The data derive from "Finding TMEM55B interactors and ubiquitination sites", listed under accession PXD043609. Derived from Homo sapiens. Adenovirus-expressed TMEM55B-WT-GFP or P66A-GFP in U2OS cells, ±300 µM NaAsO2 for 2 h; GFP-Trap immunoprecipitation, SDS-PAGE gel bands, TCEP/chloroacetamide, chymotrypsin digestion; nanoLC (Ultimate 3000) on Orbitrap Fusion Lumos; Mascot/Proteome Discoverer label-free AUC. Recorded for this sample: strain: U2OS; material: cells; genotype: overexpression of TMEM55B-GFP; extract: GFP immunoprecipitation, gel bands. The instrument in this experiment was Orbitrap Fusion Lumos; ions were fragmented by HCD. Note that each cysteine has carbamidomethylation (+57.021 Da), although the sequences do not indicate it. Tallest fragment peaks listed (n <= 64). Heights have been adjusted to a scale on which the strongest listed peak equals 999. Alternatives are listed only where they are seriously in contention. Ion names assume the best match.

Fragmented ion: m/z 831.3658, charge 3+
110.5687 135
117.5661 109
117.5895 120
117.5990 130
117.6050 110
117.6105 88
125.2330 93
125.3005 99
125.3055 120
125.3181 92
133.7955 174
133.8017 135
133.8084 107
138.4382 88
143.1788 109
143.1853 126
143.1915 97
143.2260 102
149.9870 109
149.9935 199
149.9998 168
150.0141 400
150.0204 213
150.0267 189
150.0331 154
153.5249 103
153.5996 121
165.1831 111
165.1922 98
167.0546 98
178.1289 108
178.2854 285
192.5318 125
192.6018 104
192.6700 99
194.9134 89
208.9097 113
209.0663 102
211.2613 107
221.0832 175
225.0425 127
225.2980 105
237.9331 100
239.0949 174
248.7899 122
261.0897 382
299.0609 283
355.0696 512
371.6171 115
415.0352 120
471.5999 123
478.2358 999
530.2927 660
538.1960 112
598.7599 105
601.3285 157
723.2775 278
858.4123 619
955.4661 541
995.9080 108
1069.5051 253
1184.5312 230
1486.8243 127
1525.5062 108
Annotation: b(2)+ = 261.0897, y(10)++ = 478.2358, y(6)+ = 530.2927, b(4)+ = 538.1960, y(7)+ = 601.3285, b(6)+ = 723.2775, y(9)+ = 858.4123, y(10)+ = 955.4661, y(12)+ = 1069.5051, y(13)+ = 1184.5312
Interpretation: (ac)-AM(ox)NYNAK(gg)DEVDGGPPCAPGGTAK
Match confidence: very likely, 90%
Alternative assignments: none close
Error: +0.5 ppm
Share of listed intensity explained: 36%
Cleavages seen: 9 of 22
Neutral mass: 2491.076 Da
Residues the ladder does not order: A1-M2, N3-Y4, N5-A6, K7-V10, P15-C16, P18-K23